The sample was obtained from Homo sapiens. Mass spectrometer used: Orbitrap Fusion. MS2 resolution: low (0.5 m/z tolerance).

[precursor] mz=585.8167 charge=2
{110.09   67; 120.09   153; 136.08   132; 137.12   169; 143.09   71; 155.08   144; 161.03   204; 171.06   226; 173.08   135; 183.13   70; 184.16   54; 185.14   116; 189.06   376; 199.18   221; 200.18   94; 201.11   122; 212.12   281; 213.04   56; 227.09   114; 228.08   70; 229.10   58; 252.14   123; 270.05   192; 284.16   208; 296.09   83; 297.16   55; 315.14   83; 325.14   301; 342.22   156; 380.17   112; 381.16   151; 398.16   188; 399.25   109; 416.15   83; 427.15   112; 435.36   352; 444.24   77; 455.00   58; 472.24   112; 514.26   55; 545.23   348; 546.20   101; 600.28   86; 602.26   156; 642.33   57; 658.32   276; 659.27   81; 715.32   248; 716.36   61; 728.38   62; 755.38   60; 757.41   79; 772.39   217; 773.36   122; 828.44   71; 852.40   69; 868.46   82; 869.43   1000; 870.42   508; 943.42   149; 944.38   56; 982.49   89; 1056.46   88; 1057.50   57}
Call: TSLPNLFQDK[Label:13C(6)15N(2)] (prob. 99%)
Modifications: a heavy SILAC label on K10
Calculated monoisotopic mass: 1169.6172 Da
Intensity explained: 55%
Backbone bonds with an ion: 8 of 9
Protein: Ubiquitin carboxyl-terminal hydrolase 48 (USP48, Q86UV5)
Location: 718-727
Assignments:
155.08 y1
270.05 y2
398.16 y3
545.23 y4
658.32 y5
772.39 y6
869.43 y7
435.36 y7²⁺
982.49 y8
189.06 b2
137.12 y1-H2O
252.14 y2-H2O
380.17 y3-H2O
852.40 y7-NH3
171.06 b2-H2O
284.16 b3-H2O
161.03 a2
381.16 b4-H2O or y3-NH3
120.09 imm. F
546.20 y4 M+1
659.27 y5 M+1
870.42 y7 M+1